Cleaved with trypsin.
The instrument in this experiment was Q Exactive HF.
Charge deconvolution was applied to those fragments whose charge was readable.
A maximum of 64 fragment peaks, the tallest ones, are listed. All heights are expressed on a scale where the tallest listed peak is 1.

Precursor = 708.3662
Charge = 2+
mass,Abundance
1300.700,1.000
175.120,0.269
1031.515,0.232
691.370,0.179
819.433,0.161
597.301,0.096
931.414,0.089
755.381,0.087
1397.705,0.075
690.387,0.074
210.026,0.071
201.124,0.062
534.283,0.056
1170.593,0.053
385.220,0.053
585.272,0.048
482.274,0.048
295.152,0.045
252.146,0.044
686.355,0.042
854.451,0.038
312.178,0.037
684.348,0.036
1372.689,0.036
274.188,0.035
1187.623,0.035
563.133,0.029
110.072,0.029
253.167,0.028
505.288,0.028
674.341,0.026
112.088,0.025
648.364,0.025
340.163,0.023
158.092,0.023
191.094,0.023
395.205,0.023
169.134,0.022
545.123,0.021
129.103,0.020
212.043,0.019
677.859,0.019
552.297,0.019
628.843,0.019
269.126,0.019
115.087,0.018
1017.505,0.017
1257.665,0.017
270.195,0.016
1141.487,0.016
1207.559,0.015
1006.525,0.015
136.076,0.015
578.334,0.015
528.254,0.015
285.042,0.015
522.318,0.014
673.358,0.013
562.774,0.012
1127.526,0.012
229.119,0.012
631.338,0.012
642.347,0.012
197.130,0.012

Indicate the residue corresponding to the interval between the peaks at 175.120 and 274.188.
With a residue mass of 99.068, valine (V) matches the gap of 99.068.

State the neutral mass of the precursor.
Taking the proton mass 1.00728 off the m/z and then multiplying by 2 gives 1414.718 Da.

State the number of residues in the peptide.
Length: 13 residues.

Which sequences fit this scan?
DIRPDGGQTTTVR [very strong]

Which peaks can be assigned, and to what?
| m/z | ion |
|---|---|
| 175.120 | y1 |
| 274.188 | y2 |
| 819.433 | y8 |
| 1031.515 | y10 |
| 1187.623 | y11 |
| 1300.700 | y12 |
| 229.119 | b2 |
| 385.220 | b3 |
| 482.274 | b4 |
| 597.301 | b5 |
| 158.092 | y1-17 |
| 1170.593 | y11-17 |
| 642.347 | y12-17(2+) |
| 562.774 | b11-18(2+) |
| 201.124 | a2 |
| 270.195 | internal IR |
| 112.088 | immonium R-17 |

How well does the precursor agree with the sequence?
Theory gives m/z 708.3655; the error is then +1.0 ppm.

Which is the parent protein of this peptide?
Mannosylglycerate hydrolase (mngB, A0ABY3Z5J5), residues 861 to 873.

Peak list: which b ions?
b2, b3, b4 and b5.